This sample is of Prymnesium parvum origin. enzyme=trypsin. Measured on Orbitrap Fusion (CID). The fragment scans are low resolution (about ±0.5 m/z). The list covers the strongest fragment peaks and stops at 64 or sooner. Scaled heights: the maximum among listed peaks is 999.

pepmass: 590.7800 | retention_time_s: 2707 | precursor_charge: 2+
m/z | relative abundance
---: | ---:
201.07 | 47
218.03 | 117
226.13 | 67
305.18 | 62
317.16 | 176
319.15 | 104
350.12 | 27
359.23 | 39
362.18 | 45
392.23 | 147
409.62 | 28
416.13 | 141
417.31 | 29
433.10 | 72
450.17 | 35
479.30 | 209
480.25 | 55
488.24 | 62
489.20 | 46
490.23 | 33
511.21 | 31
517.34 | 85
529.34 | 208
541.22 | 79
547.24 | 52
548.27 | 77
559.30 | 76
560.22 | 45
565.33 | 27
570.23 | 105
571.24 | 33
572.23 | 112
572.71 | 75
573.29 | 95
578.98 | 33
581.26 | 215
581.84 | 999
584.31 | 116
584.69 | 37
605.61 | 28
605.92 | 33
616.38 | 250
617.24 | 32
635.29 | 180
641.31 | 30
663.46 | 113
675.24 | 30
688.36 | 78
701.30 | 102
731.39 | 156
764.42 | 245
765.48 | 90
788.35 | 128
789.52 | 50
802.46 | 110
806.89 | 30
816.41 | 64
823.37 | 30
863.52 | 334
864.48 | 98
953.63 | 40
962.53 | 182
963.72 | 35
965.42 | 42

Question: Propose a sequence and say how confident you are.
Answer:
  QSYADSPLSGR (confident, 99%)

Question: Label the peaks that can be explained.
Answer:
319.15  y3
529.34  y5
616.38  y6
731.39  y7
802.46  y8
965.42  y9
450.17  b4
565.33  b5
362.18  b3-NH3
433.10  b4-NH3
547.24  b5-H2O
548.27  b5-NH3
635.29  b6-NH3
581.84  precursor-H2O 2+
617.24  y6 isotope

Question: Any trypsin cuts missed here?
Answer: Missed sites: 0.